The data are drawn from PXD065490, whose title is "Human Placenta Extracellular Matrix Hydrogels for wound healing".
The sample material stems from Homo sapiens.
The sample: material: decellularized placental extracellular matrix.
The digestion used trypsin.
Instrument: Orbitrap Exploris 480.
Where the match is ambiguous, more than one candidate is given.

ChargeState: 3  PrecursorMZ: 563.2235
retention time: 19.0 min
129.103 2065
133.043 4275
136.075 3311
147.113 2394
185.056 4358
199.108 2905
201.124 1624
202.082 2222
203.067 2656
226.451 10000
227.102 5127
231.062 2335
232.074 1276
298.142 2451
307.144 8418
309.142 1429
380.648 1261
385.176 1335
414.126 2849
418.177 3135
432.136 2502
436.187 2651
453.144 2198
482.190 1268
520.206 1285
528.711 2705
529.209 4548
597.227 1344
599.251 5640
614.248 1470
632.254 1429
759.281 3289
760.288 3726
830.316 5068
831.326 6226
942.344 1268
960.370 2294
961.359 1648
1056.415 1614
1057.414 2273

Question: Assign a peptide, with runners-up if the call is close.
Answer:
#1 DDNSLSPEAC(cam)YEC(cam)K: 0.99

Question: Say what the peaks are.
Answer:
307.144 y2
599.251 y4
227.102 internal PE
830.316 y6
133.043 immonium C(cam)
136.075 immonium Y
759.281 y5
418.177 y3-H2O
199.108 internal PE-CO
414.126 b4-H2O
528.711 y8^2
203.067 a2
436.187 y3
432.136 b4
298.142 internal PEA
147.113 y1
231.062 b2
202.082 internal NS
453.144 internal C(cam)YE
129.103 y1-H2O
201.124 internal SL
1056.415 y8
614.248 b6-H2O
632.254 b6
385.176 internal SPEA
232.074 internal AC(cam)
942.344 y7-NH3

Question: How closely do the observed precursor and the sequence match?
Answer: The calculated m/z equals 563.2240; accordingly, the error equals -0.9 ppm.